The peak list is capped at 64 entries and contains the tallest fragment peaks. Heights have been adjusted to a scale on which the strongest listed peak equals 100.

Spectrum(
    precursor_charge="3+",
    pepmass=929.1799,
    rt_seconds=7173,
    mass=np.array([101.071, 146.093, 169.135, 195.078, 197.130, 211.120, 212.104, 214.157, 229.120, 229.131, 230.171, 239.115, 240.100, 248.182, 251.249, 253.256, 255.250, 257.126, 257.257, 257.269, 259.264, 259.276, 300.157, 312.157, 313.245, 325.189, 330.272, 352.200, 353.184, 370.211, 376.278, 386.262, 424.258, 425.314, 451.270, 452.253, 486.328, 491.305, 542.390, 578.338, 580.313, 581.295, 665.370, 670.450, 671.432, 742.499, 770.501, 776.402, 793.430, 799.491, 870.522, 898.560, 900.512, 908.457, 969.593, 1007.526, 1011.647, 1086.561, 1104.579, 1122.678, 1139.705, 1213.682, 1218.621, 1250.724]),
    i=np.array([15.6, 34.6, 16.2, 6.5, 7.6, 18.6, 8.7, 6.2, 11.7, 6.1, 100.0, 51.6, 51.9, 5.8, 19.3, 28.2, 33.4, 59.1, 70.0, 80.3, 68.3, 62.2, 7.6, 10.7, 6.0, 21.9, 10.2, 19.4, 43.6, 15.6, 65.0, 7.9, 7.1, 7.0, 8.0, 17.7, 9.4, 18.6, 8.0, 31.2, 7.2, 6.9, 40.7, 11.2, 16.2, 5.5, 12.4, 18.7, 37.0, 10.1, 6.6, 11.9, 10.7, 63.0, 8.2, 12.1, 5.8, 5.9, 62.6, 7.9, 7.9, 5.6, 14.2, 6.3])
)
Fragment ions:
m/z 376.278: y1 +K(+229.16)
m/z 491.305: y2 +D
m/z 578.338: y3 +S
m/z 665.370: y4 +S
m/z 793.430: y5 +Q
m/z 908.457: y6 +D
m/z 1007.526: y7 +V
m/z 1104.579: y8 +P
m/z 1218.621: y9 +N
m/z 257.126: b2 +QQ
m/z 370.211: b3 +I
m/z 1139.705: b8
m/z 776.402: y5-NH3
m/z 1086.561: y8-H2O
m/z 239.115: b2-H2O
m/z 240.100: b2-NH3
m/z 352.200: b3-H2O
m/z 353.184: b3-NH3
m/z 451.270: b4-H2O
m/z 452.253: b4-NH3
m/z 580.313: b5-H2O
m/z 581.295: b5-NH3
m/z 1122.678: b8-NH3
m/z 101.071: a1
m/z 229.131: a2
m/z 169.135: int(PV-CO)
m/z 197.130: int(PV)
m/z 212.104: int(NP)
m/z 229.120: int(VE)
m/z 300.157: int(VEA)
m/z 312.157: int(PVD)
m/z 486.328: int(K(+229.16)Q)
m/z 542.390: int(AIK(+229.16))
m/z 670.450: int(AIK(+229.16)Q)
m/z 671.432: int(EAIK(+229.16))
m/z 230.171: whole tag
Match: QQIVEAIK(+229.16)QATQNPVDQSSDK(+229.16)
Confidence: secure, 99%
Modified residues: a TMT 6/10/11-plex tag on K8 and a TMT 6/10/11-plex tag on K21
Error: +5.6 ppm
Explained intensity: 61%
Bond coverage: 12 of 20
Observed mass: 2784.518 Da
Stretches of unproven order: V4-K8, Q9-Q12

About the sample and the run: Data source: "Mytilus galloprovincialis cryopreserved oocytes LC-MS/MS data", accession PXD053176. The sample was obtained from Mytilus galloprovincialis. The sample: material: oocytes; multiplexed conditions: seawater control, DMSO 1.5 M, ethylene glycol 1.5 M, each cryoprotectant with flash freezing or monitored slow freezing; fraction: 8. Digestion was done with trypsin. Instrument used: LTQ Orbitrap Elite.